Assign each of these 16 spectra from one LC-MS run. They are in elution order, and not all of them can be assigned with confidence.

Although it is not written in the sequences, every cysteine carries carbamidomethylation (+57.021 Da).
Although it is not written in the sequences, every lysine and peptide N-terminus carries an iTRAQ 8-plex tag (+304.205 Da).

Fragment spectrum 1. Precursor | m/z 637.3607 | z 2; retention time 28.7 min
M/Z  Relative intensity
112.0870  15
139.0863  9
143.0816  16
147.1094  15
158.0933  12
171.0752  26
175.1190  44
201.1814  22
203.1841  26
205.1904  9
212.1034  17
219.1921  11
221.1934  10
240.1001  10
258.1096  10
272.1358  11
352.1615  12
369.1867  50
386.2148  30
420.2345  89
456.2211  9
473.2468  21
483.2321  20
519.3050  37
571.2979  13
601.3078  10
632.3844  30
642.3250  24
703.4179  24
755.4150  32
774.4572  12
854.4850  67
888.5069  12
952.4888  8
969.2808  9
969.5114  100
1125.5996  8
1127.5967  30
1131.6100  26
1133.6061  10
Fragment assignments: y1 at 175.12, y3 at 386.21, y5 at 571.30, y6 at 642.33, y7 at 755.42, y8 at 854.49, b1 at 420.23, b2 at 519.31, b3 at 632.38, b4 at 703.42, b5 at 774.46, b6 at 888.51, y1-17 at 158.09, y2-17 at 272.14, y3-17 at 369.19, y4-17 at 483.23, internal AA at 143.08, internal NP at 212.10, imm R-17 at 112.09
Sequences that fit: {"DVLAANPNR": "99%"}
Calculated monoisotopic mass: 1272.7093 Da
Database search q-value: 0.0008
Measured neutral mass: 1272.707 Da

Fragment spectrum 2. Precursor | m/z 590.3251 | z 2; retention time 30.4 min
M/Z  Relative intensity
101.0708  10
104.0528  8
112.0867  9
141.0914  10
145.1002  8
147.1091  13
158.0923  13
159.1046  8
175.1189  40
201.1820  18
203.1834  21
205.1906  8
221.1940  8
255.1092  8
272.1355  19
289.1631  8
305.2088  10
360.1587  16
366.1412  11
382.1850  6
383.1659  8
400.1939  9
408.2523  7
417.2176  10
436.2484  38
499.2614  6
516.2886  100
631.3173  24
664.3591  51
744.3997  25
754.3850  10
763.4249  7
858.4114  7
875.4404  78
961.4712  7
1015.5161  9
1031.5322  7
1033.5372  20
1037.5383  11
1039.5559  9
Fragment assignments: y1 at 175.12, y2 at 289.16, y3 at 417.22, y4 at 516.29, y5 at 631.32, y6 at 744.40, b1 at 436.25, b3 at 664.36, b4 at 763.42, y1-17 at 158.09, y2-17 at 272.14, y3-17 at 400.19, y4-17 at 499.26, a1 at 408.25, imm Q at 101.07, imm M at 104.05, imm R-17 at 112.09
Sequences that fit: {"MIDVQNR": "99%"}
Calculated monoisotopic mass: 1178.6384 Da
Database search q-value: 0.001
Measured neutral mass: 1178.636 Da

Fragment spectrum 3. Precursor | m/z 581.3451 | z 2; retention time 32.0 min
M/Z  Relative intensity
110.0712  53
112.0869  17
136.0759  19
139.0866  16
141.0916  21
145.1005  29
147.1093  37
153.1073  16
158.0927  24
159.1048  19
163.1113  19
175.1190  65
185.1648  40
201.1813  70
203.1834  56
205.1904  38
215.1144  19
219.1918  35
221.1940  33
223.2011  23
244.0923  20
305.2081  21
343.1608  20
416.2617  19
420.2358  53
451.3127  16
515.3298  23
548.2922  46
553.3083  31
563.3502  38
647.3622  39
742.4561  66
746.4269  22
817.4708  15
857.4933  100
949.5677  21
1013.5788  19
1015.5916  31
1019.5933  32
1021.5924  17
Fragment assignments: y1 at 175.12, y4 at 416.26, y5 at 515.33, y7 at 742.46, b1 at 420.24, b2 at 548.29, b3 at 647.36, b4 at 746.43, b5 at 817.47, y1-17 at 158.09, y2-17 at 215.11, imm R-17 at 112.09
Sequences that fit: {"DQVVALGR": "99%"}
Calculated monoisotopic mass: 1160.6820 Da
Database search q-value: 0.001
Measured neutral mass: 1160.676 Da

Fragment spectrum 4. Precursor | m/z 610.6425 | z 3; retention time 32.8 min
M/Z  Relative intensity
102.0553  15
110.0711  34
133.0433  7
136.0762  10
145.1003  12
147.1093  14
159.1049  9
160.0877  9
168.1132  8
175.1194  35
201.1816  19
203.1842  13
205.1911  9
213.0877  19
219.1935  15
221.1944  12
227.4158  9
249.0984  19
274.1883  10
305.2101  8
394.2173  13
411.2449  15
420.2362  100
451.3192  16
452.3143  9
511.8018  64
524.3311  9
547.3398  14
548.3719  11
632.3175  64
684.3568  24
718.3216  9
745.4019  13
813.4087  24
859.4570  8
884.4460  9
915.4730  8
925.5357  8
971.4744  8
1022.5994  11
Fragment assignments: y1 at 175.12, y2 at 274.19, y3 at 411.24, y4 at 524.33, y5 at 684.36, y6 at 813.41, y7 at 884.45, y8 at 971.47, b1 at 420.24, b3 at 632.32, b4 at 745.40, b5 at 859.46, y3-17 at 394.22, internal PD at 213.09, imm E at 102.06, imm H at 110.07, imm C(cam) at 133.04
Sequences that fit: {"DPDLNSAECLHVR": "99%"}
Calculated monoisotopic mass: 1828.9045 Da
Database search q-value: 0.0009
Measured neutral mass: 1828.906 Da

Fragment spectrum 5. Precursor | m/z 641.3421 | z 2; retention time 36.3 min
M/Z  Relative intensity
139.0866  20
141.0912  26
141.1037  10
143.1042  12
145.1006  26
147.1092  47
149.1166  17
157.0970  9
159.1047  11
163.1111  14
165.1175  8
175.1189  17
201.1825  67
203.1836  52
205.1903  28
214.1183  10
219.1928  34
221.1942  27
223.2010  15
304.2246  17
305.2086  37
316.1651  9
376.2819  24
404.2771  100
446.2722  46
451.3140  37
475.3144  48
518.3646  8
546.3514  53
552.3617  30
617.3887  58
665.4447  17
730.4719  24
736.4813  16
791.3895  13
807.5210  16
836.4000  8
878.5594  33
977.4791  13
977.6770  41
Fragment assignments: y1 at 175.12, y4 at 446.27, y7 at 791.39, b4 at 836.40, y3-17 at 316.17
Sequences that fit: {"WTEDLGTR": "90%"}
Calculated monoisotopic mass: 1280.6668 Da
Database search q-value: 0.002
Measured neutral mass: 1280.670 Da
Likely co-fragmented peptide: VAAALTK (2+), giving b2 at 475.31, b3 at 546.35, y2 at 552.36, b4 at 617.39, b5 at 730.47, y5 at 807.52, y6 at 878.56

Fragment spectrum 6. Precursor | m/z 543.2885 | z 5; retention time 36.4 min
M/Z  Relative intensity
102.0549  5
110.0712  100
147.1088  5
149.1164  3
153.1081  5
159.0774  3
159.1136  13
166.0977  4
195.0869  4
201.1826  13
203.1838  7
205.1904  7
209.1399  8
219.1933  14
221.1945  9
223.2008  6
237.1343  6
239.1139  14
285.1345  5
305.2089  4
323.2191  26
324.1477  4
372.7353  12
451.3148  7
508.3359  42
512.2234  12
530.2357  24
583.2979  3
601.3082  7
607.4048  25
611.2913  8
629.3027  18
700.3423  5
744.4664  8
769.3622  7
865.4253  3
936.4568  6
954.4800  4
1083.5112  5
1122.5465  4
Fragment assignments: y1 at 451.31, y2 at 508.34, y3 at 607.40, y4 at 744.47, y4^2+ at 372.74, b20-18^2+ at 1122.55, internal AS at 159.08, internal HV-28 at 209.14, internal HV at 237.13, internal FH at 285.13, imm E at 102.05, imm H at 110.07, cleaved tag at 305.21
Sequences that fit: {"HTFSGVASVESASGEAFHVGK": "60%", "anything else": "40%"}
Measured neutral mass: 2711.406 Da

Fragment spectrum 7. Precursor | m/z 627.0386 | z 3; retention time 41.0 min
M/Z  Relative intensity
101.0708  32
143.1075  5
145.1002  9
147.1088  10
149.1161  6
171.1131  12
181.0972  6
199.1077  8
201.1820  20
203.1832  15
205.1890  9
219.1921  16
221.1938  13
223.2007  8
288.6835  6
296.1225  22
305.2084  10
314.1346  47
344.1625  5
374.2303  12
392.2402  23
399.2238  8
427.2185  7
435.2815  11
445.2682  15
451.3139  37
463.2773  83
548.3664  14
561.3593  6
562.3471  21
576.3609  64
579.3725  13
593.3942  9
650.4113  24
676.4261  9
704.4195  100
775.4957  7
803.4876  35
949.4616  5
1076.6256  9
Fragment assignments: y1 at 451.31, y2 at 579.37, y3 at 650.41, y7 at 1076.63, b1 at 392.24, b2 at 463.28, b3 at 576.36, b4 at 704.42, b5 at 803.49, y2-18 at 561.36, y2-17 at 562.35, b2-18 at 445.27, a2 at 435.28, a3 at 548.37, a4 at 676.43, a5 at 775.50, internal PT-28 at 171.11, internal PT-18 at 181.10, internal PT at 199.11, internal PTD-18 at 296.12, internal PTD at 314.13, internal PTDL at 427.22, imm Q at 101.07, cleaved tag at 305.21
Sequences that fit: {"SAIQVPTDLAQK": "99%"}
Calculated monoisotopic mass: 1878.1036 Da
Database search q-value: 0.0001
Protein: RAB33B, member RAS onco family (RAB33B, A0A8C2R1V3)
Taxon: Capra hircus
Measured neutral mass: 1878.094 Da

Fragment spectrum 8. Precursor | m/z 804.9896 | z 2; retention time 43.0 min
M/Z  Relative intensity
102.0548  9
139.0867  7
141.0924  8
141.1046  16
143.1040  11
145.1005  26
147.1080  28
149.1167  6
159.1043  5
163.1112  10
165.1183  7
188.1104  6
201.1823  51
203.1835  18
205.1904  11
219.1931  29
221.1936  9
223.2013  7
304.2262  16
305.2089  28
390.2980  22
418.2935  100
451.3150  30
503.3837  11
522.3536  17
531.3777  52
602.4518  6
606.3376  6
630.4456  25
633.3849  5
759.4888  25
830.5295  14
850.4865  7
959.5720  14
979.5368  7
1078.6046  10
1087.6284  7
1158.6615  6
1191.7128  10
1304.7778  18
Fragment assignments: y1 at 451.32, y2 at 522.35, y5 at 850.49, y6 at 979.54, y7 at 1078.60, b1 at 418.29, b2 at 531.38, b3 at 630.45, b4 at 759.49, b5 at 830.53, b6 at 959.57, b7 at 1087.63, b8 at 1158.66, y3-17 at 633.38, a1 at 390.30, a2 at 503.38, a3 at 602.45, imm E at 102.05, cleaved tag at 305.21
Sequences that fit: {"LLVEAEQAK": "99%"}
Calculated monoisotopic mass: 1607.9708 Da
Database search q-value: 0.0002
Measured neutral mass: 1607.965 Da

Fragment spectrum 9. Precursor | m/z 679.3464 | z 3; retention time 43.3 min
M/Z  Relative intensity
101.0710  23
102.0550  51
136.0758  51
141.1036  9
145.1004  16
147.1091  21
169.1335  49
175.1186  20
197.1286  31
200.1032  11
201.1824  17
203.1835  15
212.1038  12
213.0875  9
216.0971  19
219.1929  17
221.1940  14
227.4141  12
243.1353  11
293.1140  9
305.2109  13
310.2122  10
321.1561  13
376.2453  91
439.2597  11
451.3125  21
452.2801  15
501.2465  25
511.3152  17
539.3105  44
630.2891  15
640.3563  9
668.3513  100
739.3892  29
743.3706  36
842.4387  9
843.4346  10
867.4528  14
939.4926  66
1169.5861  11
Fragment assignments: y1 at 175.12, y3 at 501.25, y4 at 630.29, y5 at 743.37, y6 at 842.44, y7 at 939.49, y9 at 1169.59, b1 at 376.25, b2 at 539.31, b3 at 668.35, b4 at 739.39, b5 at 867.45, y2-17 at 321.16, a2 at 511.32, a3 at 640.36, internal PV-28 at 169.13, internal PV at 197.13, internal AQ at 200.10, internal LE at 243.14, internal YE at 293.11, internal PVL at 310.21, imm Q at 101.07, imm E at 102.06, imm Y at 136.08, cleaved tag at 305.21, y6 isotope at 843.43
Sequences that fit: {"AYEAQTEPVLEYYR": "99%"}
Calculated monoisotopic mass: 2035.0205 Da
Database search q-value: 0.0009
Protein: GTP:AMP phosphotransferase AK3, mitochondrial (AK3, A0A452FYF6)
Taxon: Capra hircus
Measured neutral mass: 2035.017 Da

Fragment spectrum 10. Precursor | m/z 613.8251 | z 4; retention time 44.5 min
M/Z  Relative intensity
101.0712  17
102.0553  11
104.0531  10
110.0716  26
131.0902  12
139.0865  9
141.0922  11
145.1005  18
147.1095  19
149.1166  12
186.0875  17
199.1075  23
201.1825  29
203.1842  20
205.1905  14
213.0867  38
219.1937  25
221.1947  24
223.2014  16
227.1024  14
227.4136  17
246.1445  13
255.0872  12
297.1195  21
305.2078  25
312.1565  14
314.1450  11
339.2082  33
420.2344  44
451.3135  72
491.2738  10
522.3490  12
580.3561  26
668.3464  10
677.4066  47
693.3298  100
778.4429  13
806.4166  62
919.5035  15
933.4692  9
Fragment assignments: y1 at 451.31, y2 at 580.36, y3 at 677.41, y3^2+ at 339.21, b1 at 420.23, b4 at 693.33, b5 at 806.42, b6 at 919.50, internal QG at 186.09, internal TP at 199.11, internal PD at 213.09, internal PE at 227.10, internal QGQ at 314.15, imm Q at 101.07, imm E at 102.06, imm M at 104.05, cleaved tag at 305.21
Sequences that fit: {"DTGDLLQGQMPDVTPEK": "90%"}
Calculated monoisotopic mass: 2451.2777 Da
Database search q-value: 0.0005
Measured neutral mass: 2451.271 Da

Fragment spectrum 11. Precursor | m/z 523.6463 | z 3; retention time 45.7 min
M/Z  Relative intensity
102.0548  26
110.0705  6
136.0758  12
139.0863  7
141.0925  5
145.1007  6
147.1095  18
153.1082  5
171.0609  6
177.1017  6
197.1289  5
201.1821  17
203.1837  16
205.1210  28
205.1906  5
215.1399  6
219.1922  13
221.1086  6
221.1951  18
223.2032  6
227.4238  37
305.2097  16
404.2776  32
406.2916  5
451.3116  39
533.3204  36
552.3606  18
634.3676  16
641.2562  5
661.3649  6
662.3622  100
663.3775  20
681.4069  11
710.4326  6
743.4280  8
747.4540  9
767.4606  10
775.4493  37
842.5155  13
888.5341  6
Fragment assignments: y1 at 451.31, y2 at 552.36, y3 at 681.41, b1 at 404.28, b2 at 533.32, b3 at 662.36, b4 at 775.45, b5 at 888.53, a3 at 634.37, a4 at 747.45, imm E at 102.05, cleaved tag at 305.21
Sequences that fit: {"VEELIETK": "99%"}
Calculated monoisotopic mass: 1567.9282 Da
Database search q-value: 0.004
Measured neutral mass: 1567.917 Da

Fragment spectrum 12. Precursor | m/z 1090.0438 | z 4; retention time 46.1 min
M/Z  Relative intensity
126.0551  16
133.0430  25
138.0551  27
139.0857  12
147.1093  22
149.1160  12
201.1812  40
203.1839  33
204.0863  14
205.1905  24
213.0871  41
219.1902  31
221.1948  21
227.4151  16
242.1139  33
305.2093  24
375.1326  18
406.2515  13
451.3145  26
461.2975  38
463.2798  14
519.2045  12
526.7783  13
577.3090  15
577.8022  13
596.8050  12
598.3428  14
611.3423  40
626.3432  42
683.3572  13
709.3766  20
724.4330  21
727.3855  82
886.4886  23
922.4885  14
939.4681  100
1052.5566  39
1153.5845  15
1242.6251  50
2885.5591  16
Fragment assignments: y1 at 451.31, y2 at 611.34, y3 at 724.43, y7 at 1242.63, y9^2+ at 886.49, b2 at 463.28, b3 at 626.34, b4 at 727.39, b6 at 939.47, b7 at 1052.56, b8 at 1153.58, b4-18 at 709.38, a3 at 598.34, internal PD at 213.09, internal CVD at 375.13, imm C(cam) at 133.04, cleaved tag at 305.21
Sequences that fit: {"TGYTPDITGTACVDLNECNQAPKPCNFICK": "90%"}
Calculated monoisotopic mass: 4356.1415 Da
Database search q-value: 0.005
Measured neutral mass: 4356.146 Da

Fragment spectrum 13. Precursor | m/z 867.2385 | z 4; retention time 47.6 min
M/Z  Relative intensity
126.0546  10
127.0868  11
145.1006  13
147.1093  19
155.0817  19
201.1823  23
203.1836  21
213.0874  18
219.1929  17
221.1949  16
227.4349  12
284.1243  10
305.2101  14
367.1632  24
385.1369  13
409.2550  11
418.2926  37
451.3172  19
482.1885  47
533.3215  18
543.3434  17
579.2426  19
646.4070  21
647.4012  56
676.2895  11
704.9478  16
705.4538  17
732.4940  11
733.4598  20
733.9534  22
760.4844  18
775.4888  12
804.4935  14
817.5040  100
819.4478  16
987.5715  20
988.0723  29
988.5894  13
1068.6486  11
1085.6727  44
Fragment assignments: y1 at 451.32, y4 at 775.49, y7 at 1085.67, y7^2+ at 543.34, y10^2+ at 704.95, y11^2+ at 733.46, y13^2+ at 804.49, y17^2+ at 987.57, b1 at 418.29, b4 at 647.40, b5 at 760.48, b6 at 817.50, y7-17 at 1068.65, a5 at 732.49, internal GP-28 at 127.09, internal GP at 155.08, internal PD at 213.09, internal PDA at 284.12, internal PDGD at 385.14, internal PPDGD at 482.19, internal PPPDGD at 579.24, cleaved tag at 305.21, y10^2+ isotope at 705.45, y17^2+ isotope at 988.07
Sequences that fit: {"LTAGLGPPPPDGDPGPDAAGPLLPGRPQVK": "90%"}
Calculated monoisotopic mass: 3464.9241 Da
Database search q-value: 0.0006
Measured neutral mass: 3464.925 Da

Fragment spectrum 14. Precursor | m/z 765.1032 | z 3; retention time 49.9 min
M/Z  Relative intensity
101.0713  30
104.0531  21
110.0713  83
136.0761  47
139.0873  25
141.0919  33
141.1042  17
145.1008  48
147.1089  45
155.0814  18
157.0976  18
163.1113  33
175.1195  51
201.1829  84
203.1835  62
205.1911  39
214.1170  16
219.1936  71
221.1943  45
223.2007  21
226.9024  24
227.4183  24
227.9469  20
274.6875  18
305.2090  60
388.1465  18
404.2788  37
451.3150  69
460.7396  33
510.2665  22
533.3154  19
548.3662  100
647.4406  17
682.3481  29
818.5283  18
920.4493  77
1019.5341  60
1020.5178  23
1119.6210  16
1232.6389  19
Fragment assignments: y1 at 451.32, y2 at 548.37, y2^2+ at 274.69, y3 at 647.44, b1 at 404.28, b2 at 533.32, b6 at 920.45, b7 at 1019.53, b9 at 1232.64, internal GSQD at 388.15, imm Q at 101.07, imm M at 104.05, cleaved tag at 305.21
Sequences that fit: {"VEGSQDVVNMAVIVPK": "99%"}
Calculated monoisotopic mass: 2292.2973 Da
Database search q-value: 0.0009
Measured neutral mass: 2292.288 Da

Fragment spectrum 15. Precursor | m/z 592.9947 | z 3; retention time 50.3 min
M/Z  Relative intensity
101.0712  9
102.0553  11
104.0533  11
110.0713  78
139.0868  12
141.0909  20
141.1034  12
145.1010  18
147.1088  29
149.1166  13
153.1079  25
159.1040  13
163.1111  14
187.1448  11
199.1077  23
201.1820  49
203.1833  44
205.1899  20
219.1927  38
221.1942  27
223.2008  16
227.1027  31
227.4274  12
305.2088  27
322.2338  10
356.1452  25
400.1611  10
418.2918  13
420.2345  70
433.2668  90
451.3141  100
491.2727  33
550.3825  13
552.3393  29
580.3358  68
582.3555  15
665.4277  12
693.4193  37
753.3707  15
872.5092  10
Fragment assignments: y1 at 451.31, y2 at 582.36, b1 at 433.27, b2 at 580.34, b3 at 693.42, a2 at 552.34, a3 at 665.43, internal PEE at 356.15, imm Q at 101.07, imm E at 102.06, imm M at 104.05, cleaved tag at 305.21
Sequences that fit: {"QFLPEEFMK": "98%"}
Calculated monoisotopic mass: 1775.9742 Da
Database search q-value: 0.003
Protein: DENN domain containing 6A (DENND6A, A0A452E2G2)
Taxon: Capra hircus
Measured neutral mass: 1775.962 Da

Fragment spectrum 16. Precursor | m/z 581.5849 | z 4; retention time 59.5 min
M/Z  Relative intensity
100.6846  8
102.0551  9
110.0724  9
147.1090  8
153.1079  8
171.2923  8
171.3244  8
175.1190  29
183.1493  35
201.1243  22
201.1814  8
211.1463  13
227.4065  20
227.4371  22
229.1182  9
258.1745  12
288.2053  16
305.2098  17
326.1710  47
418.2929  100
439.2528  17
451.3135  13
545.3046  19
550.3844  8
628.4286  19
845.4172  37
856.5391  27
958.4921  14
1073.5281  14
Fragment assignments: y1 at 175.12, y2 at 288.21, y4 at 545.30, y8 at 845.42, y9 at 958.49, y10 at 1073.53, b1 at 418.29, b3 at 628.43, b5 at 856.54, internal PI-28 at 183.15, internal LD-28 at 201.12, internal PI at 211.15, internal LD at 229.12, internal PLD at 326.17, internal PILD at 439.25, imm E at 102.06
Sequences that fit: {"LPILDIAPLDIGGADQEIR": "99%"}
Calculated monoisotopic mass: 2322.3102 Da
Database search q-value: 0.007
Protein: Collagen type I alpha 2 chain (COL1A2, A0A452G3V6)
Taxon: Capra hircus
Measured neutral mass: 2322.310 Da

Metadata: Source organism: Capra hircus. Sample details: strain: Anhui white goat; material: ovary; itraq mix: prepubertal and pubertal ovaries. Proteins were cut into peptides with trypsin. The spectra were recorded on Q Exactive HF.